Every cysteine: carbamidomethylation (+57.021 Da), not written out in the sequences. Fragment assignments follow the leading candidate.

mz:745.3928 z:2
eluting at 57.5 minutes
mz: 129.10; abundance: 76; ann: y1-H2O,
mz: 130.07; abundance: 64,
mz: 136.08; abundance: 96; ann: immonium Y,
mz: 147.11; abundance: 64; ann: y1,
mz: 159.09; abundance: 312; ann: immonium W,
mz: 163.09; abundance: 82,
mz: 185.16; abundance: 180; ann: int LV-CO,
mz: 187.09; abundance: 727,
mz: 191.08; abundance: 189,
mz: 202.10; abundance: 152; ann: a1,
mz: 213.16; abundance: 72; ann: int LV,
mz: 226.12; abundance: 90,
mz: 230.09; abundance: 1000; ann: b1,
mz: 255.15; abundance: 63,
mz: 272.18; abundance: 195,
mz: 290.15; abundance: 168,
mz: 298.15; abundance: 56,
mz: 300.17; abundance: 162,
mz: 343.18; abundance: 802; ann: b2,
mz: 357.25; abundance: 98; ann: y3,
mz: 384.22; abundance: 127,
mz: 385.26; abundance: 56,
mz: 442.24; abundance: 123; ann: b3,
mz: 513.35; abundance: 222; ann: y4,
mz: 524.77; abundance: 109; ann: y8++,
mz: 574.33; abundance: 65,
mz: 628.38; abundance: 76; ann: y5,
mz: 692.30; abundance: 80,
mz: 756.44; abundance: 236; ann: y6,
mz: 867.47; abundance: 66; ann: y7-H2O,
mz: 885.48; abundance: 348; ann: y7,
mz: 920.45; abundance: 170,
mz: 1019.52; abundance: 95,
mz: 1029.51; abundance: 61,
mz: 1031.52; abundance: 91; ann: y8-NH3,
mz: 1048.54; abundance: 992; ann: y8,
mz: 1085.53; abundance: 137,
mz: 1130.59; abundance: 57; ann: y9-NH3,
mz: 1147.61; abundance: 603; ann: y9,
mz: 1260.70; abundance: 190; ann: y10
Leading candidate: [Carbamyl]-WLVYEQDRPLK
Match confidence: 99%
Other candidates: n/a
Modifications: carbamylation on the N-terminus; Calculated mass: 1488.7725 Da; Explained intensity: 70%; Cleavages seen: 9 of 10; Organism: Homo sapiens; Measured neutral mass: 1488.771 Da

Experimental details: organism=Homo sapiens. Sample details: clinical group: histologically normal; time: adult; material: monocytes; extract: basic reversed-phase peptide fractionation; method: basic reversed-phase fractionation, LTQ Orbitrap Elite; fraction: 26. Fragmentation: HCD.